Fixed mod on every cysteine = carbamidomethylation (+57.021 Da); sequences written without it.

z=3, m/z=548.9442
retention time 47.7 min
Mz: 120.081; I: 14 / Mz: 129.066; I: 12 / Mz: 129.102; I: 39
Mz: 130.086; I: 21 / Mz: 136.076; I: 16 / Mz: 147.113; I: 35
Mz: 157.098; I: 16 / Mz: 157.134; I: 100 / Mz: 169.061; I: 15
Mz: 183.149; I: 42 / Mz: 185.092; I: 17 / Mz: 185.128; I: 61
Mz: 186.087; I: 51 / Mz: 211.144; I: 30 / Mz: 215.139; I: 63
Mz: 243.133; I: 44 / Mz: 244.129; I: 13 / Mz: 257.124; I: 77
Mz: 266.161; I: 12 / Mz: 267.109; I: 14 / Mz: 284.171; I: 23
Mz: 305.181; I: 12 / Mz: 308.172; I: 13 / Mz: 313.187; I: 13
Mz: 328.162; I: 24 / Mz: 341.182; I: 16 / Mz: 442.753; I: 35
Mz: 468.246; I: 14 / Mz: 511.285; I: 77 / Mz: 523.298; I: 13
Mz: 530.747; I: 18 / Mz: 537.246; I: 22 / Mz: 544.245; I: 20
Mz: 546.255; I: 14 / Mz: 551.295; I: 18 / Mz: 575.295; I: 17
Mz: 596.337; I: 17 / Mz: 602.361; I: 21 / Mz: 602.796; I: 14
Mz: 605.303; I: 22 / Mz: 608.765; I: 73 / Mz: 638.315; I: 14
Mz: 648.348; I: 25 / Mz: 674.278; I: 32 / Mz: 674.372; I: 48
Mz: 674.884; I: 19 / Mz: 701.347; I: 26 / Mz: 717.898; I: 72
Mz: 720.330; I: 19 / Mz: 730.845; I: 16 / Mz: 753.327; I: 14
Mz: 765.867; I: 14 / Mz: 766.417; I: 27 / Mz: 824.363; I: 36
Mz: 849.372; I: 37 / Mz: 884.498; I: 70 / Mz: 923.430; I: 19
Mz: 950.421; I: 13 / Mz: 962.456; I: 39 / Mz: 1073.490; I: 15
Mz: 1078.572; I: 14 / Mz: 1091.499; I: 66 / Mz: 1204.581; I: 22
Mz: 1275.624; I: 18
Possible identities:
#1 LAGQAIEIEDHYSAK [99%]
Formula: C72H113N19O25
Monoisotopic mass: 1643.8155 Da
Backbone bonds with an ion: 11 of 14
Precursor neutral mass: 1643.811 Da
Peaks accounted for: a2 at 157.13, internal AGQ at 257.12, y9 at 1091.50, b2 at 185.13, y1-H2O at 129.10, y8 at 962.46, y7 at 849.37, y1 at 147.11, internal AGQA at 328.16, y10 at 1204.58, y5 at 605.30, y9-H2O++ at 537.25, y1-NH3 at 130.09, y6 at 720.33, y11 at 1275.62, immonium Y at 136.08, y9-H2O at 1073.49, y11++ at 638.32, y10++ at 602.80, y9++ at 546.26, y4 at 468.25, internal QAI at 313.19, y3 at 305.18

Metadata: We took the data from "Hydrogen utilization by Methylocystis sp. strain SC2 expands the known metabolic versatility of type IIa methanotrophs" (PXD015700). Species sampled: Methylocystis hydrogenophila. The digest was prepared with trypsin. Run on Q Exactive.